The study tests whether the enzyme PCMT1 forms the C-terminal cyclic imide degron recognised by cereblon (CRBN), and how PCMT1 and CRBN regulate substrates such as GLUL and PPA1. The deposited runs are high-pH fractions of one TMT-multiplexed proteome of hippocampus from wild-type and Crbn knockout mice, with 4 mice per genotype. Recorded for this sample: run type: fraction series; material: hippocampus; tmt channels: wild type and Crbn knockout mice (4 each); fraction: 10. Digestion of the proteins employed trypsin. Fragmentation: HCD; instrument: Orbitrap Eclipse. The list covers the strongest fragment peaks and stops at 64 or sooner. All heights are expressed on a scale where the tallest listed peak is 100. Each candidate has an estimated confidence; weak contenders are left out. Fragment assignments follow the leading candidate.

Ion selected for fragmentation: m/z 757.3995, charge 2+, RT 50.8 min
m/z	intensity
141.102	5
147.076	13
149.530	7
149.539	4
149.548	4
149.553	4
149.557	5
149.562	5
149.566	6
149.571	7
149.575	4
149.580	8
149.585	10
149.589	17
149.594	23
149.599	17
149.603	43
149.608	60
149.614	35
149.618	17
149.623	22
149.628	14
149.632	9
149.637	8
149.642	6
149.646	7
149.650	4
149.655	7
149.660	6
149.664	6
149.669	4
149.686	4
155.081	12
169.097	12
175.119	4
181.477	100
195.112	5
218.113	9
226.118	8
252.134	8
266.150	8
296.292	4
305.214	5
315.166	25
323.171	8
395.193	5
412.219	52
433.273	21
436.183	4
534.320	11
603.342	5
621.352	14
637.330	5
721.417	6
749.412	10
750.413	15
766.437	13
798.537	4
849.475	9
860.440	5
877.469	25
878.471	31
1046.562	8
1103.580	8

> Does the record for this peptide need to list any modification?
Yes, this peptide has a TMTpro tag on the N-terminus.

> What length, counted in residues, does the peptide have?
The peptide is 12 residues long.

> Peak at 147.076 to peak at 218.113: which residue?
Gap: 71.037 | Match: alanine (A) | Residue mass: 71.037

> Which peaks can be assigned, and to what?
412.22 is y4 | 315.17 is y3 | 877.47 is b5 | 433.27 is b1 | 621.35 is b3 | 147.08 is y1 | 534.32 is b2 | 749.41 is b4 | 218.11 is y2 | 849.48 is a5 | 266.15 is int PPA | 252.13 is int GPP | 226.12 is int PAG | 323.17 is int PAGP | 721.42 is a4 | 603.34 is b3-H2O | 637.33 is y7 | 860.44 is b5-NH3 | 305.21 is tag ion | 395.19 is y4-NH3

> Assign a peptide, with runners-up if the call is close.
1. [+304.2071]-QTSQQPAGPPAQ [0.99]

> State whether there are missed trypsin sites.
Zero missed sites.

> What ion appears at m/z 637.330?
m/z 637.330 = y7; the last 7 residues (PAGPPAQ), charge 1+.

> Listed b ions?
b1, b2, b3, b4 and b5.